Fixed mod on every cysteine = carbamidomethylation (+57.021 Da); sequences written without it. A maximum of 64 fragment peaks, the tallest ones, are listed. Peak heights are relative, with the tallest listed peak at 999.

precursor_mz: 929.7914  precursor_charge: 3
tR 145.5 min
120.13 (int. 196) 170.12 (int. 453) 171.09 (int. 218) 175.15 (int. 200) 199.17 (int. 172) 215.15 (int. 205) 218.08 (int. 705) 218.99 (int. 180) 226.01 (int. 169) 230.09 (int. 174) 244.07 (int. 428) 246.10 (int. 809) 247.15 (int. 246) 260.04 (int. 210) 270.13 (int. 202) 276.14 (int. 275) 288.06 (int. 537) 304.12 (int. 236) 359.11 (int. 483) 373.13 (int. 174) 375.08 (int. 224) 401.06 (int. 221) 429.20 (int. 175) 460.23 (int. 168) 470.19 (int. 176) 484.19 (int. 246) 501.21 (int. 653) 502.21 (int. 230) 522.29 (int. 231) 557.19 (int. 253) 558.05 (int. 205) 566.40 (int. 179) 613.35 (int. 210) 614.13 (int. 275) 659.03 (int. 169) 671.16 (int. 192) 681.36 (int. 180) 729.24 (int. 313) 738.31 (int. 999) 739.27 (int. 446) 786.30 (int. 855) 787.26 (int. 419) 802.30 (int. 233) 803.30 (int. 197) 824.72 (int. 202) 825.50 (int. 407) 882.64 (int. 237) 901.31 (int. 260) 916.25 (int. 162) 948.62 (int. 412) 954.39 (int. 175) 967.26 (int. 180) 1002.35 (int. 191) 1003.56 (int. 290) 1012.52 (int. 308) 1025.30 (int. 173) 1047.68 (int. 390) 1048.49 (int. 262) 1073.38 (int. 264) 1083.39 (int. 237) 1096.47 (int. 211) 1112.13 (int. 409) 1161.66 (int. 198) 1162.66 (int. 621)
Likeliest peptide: no peptide assigned

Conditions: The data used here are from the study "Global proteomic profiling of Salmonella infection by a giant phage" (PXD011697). Biological source: Salmonella phage SPN3US. Sample conditions: material: cells; medium: M9CA medium with glucose. Digested with trypsin. MS instrument: Orbitrap Fusion Lumos. Fragments were measured at unit resolution, so match them within 0.5 m/z.